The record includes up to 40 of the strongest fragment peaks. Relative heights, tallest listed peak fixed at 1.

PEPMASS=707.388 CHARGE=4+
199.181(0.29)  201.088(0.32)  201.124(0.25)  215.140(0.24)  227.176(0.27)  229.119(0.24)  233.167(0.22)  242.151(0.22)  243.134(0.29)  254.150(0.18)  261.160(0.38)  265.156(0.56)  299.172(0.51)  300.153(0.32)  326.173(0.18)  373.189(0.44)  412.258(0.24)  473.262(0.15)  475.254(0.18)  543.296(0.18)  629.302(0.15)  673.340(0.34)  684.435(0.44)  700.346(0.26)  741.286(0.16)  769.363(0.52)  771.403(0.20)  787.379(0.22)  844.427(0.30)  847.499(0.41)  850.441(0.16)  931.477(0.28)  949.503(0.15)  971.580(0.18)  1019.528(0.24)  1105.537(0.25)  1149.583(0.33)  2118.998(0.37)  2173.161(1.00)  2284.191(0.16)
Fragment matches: 299.172 is b(2); 412.258 is b(3); 971.580 is y(8); 2173.161 is y(18); 2284.191 is y(19)-H2O
Leading candidate: [+57.0215]-LQLLEPFDKWDGKDLEDLQILIK
Confidence in the match: 0.30
Close rivals: none of these, 0.70

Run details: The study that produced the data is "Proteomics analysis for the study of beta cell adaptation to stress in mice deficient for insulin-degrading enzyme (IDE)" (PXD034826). This one is from Mus musculus. The sample: strain: NOD; material: pancreatic islets. The proteins underwent trypsin digestion. The experiment used timsTOF as its mass spectrometer. Fragment m/z values are singly charged equivalents where a charge could be assigned, and as recorded otherwise.